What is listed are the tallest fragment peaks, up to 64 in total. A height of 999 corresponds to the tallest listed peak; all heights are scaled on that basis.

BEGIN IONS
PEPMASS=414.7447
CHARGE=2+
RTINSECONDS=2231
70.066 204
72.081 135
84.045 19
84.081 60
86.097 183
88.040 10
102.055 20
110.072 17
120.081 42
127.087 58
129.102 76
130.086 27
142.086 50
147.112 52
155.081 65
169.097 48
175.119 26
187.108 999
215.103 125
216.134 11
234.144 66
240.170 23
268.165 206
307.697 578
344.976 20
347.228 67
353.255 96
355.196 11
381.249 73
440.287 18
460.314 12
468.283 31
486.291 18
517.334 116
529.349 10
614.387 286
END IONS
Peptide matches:
1. DVPGLISK	tentative
2. DVPGIISK	tentative
Assignments under the best match:
* 147.11 = y1
* 234.14 = y2
* 347.23 = y3
* 460.31 = y4
* 517.33 = y5
* 614.39 = y6
* 307.70 = y6²⁺
* 215.10 = b2
* 129.10 = y1-H2O
* 130.09 = y1-NH3
* 216.13 = y2-H2O
* 88.04 = a1
* 187.11 = a2
* 127.09 = int PG-CO
* 155.08 = int PG
* 268.17 = int PGL
* 381.25 = int PGLI
* 468.28 = int PGLIS
* 70.07 = imm(P)
* 72.08 = imm(V)
* 84.08 = imm(K-NH3)
* 86.10 = imm(L/I)

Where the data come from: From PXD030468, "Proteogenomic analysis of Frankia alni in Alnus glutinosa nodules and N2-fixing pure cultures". Sample conditions: organism: Frankia alni; strain: ACN14a. Protein cleavage by trypsin. The mass spectrometer was Q Exactive HF.